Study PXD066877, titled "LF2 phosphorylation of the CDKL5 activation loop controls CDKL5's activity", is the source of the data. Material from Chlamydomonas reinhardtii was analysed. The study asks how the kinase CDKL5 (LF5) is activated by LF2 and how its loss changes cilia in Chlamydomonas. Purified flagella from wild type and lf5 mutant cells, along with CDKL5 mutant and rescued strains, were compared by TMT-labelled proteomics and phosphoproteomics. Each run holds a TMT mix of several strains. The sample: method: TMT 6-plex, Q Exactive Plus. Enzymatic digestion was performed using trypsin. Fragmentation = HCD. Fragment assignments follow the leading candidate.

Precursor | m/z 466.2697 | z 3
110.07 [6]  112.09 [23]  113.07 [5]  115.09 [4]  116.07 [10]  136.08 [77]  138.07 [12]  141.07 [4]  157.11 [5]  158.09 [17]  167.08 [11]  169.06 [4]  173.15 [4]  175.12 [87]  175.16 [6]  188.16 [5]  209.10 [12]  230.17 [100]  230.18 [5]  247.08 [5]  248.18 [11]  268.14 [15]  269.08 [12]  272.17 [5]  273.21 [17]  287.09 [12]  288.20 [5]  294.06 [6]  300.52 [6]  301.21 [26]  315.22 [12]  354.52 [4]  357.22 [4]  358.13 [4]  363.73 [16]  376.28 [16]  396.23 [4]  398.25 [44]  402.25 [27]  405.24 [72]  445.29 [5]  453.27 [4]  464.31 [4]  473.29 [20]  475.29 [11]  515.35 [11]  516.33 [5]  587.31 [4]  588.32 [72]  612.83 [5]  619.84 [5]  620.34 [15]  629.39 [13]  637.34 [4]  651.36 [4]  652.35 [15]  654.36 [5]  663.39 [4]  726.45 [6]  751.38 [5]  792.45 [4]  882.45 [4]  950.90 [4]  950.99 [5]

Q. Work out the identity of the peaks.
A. 112.09 (Imm-R-NH3) | 136.08 (Imm-Y) | 157.11 (y1-H2O) | 158.09 (y1-NH3) | 175.12 (y1) | 230.17 (intact tag) | 273.21 (a1) | 301.21 (b1) | 402.25 (b2) | 405.24 (y4^2+) | 445.29 (a3) | 473.29 (b3) | 515.35 (y2-NH3) | 588.32 (b4) | 629.39 (y3-NH3) | 751.38 (b5) | 792.45 (y4-NH3)

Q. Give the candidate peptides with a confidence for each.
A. [TMT6plex]-ATADYNK[TMT6plex]R, high, 99%